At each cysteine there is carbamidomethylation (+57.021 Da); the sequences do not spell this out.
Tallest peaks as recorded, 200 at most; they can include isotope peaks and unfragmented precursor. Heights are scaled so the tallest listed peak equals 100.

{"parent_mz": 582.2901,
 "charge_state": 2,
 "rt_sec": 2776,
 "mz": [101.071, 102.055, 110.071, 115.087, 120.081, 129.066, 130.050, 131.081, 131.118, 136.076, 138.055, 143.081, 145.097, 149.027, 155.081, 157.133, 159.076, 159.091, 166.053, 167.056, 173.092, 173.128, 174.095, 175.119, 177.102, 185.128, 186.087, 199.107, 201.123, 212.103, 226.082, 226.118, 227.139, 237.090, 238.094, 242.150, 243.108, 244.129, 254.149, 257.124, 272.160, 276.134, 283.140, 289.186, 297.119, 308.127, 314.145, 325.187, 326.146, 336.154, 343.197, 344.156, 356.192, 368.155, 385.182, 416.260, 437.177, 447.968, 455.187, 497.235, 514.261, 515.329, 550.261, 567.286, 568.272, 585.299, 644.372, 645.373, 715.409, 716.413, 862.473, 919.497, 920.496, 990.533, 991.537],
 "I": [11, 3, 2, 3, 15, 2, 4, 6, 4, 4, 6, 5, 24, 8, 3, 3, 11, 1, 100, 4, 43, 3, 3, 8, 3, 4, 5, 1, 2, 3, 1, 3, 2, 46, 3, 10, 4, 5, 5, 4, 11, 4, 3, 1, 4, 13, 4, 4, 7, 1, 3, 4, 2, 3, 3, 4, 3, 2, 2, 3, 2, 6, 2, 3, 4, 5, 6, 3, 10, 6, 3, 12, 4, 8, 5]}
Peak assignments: 166.053 y1, 237.090 y2, 308.127 y3, 159.076 b2, 272.160 b3, 514.261 b5, 585.299 b6, 102.055 y1-64, 173.092 y2-64, 244.129 y3-64, 254.149 b3-18, 497.235 b5-17, 567.286 b6-18, 568.272 b6-17, 131.081 a2, 115.087 internal AA-28, 143.081 internal AA, 157.133 internal AL-28, 173.128 internal SI-28, 185.128 internal AL, 186.087 internal NA, 201.123 internal SI, 242.150 internal LQ, 243.108 internal QN, 257.124 internal NAA, 314.145 internal QNA, 343.197 internal AASI, 344.156 internal NAAS, 356.192 internal LQN, 385.182 internal QNAA, 101.071 immonium Q, 167.056 y1 13C, 174.095 y2-64 13C, 238.094 y2 13C
Shortlist:
  SALQNAASIAAM[Oxidation] (99%)
Modifications: oxidation on M12 | Formula: C47H82N14O18S | Calculated mass: 1162.5652 Da | Bond coverage: 7 of 11 | Observed mass: 1162.566 Da | Residues whose order the peaks leave open: S1-A2, Q4-N5, A7-I9

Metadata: This sample is of Synechococcus elongatus PCC 7942 = FACHB-805 origin. The sample: strain: PCC 7942; material: isolated thylakoid membranes; genotype: wild type; medium: BG11; treatment: growth light (40 µmol photons m-2 s-1); time: 14 days. Cleaved with trypsin. The instrument in this experiment was Q Exactive.